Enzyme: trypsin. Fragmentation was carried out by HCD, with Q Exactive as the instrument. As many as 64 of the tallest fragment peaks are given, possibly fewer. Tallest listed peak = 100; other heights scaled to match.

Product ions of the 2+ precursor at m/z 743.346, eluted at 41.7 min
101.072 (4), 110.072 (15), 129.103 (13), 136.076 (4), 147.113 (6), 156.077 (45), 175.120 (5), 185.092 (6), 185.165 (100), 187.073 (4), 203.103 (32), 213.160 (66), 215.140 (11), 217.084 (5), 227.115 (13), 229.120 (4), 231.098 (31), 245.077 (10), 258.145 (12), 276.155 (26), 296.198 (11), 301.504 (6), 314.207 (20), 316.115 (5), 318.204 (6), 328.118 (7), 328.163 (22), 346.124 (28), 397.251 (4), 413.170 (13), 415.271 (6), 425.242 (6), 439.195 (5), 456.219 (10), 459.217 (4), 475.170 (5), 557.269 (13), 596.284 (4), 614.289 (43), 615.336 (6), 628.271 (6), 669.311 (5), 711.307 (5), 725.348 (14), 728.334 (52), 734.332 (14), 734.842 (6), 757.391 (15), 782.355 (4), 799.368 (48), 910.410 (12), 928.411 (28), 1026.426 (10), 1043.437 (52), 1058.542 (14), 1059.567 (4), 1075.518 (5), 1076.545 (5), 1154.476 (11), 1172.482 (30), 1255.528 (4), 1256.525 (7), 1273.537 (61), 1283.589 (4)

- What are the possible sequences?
  VLTEDEANGTQTAH
Est. probability: 0.99

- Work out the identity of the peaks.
  - imm(Q), 101.072
- imm(H), 110.072
- y1, 156.077
- a2, 185.165
- internal-TE-28, 203.103
- b2, 213.160
- internal-LT, 215.140
- internal-ED-28, 217.084
- y2, 227.115
- internal-TE, 231.098
- internal-ED, 245.077
- b3-18, 296.198
- b3, 314.207
- internal-DEA, 316.115
- y3, 328.163
- internal-TED, 346.124
- b4-18, 425.242
- y4-17, 439.195
- y4, 456.219
- internal-TEDE, 475.170
- y5, 557.269
- y6-18, 596.284
- y6, 614.289
- y12-18^2, 628.271
- b6-18, 669.311
- y7-17, 711.307
- y7, 728.334
- prec-18^2, 734.332
- prec-17^2, 734.842
- y8, 799.368
- y9-18, 910.410
- y9, 928.411
- y10-17, 1026.426
- y10, 1043.437
- y11-18, 1154.476
- y11, 1172.482
- y12-18, 1255.528
- y12-18 M+1, 1256.525
- y12, 1273.537

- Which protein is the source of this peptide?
  CAP-Gly domain-containing linker protein 1 (CLIP1, O42184, Gallus gallus), residues 129 to 142.

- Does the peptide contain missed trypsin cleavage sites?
  No missed sites.